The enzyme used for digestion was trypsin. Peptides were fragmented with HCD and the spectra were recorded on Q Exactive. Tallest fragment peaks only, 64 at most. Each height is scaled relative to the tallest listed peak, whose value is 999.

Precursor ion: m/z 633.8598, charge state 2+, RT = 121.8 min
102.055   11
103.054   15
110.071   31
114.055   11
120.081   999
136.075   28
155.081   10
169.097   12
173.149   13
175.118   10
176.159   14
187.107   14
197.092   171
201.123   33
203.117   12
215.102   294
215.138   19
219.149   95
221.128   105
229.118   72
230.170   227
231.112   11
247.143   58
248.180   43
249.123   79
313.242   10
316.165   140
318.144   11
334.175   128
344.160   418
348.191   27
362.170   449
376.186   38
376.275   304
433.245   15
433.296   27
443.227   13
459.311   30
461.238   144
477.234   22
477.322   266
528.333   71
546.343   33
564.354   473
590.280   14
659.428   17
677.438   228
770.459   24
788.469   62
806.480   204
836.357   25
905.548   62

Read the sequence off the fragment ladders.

The neutral mass is 1265.705 Da for the 2+ precursor at m/z 633.8598.

The y series is read from the C-terminus and starts from water plus a proton (19.018):
y1 376.275: +357.257 = K(+229.16)
y2 477.322: +101.047 = T
y3 564.354: +87.032 = S
y4 677.438: +113.084 = L/I
y5 806.480: +129.042 = E
y6 905.548: +99.068 = V
From the last y ion to the whole peptide (MH+): 361.16 = residues not identified by this step

b ions read from the N-terminal end; the starting point is a proton (1.007):
b1 114.055: +113.048 = A with the terminal +42.01
b2 215.102: +101.047 = T
b3 362.170: +147.068 = F
b4 461.238: +99.068 = V
b5 590.280: +129.042 = E

Peptide match (ac)-ATFVELSTK(tmt); calc. mass 1265.707 Da. The steps do not tell L from I, so the letters chosen there are not shown by the ladders.

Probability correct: 99%
Peak labels:
imm(F): 120.081
y3: 564.354
b3: 362.170
b3-H2O: 344.160
y1: 376.275
b2: 215.102
y2: 477.322
y4: 677.438
cleaved tag: 230.170
y5: 806.480
b2-H2O: 197.092
b4: 461.238
a3: 334.175
internal-TF-CO: 221.128
internal-FV-CO: 219.149
internal-TF: 249.123
internal-VE: 229.118
y5-H2O: 788.469
y6: 905.548
internal-FV: 247.143
internal-FVE: 376.186
internal-LS: 201.123
y3-H2O: 546.343
y2-H2O: 459.311
internal-TFV: 348.191
internal-TFVE: 477.234
y4-H2O: 659.428
a4: 433.245
b5: 590.280
a2: 187.107
b4-H2O: 443.227
imm(E): 102.055
internal-TF-H2O: 231.112
b1: 114.055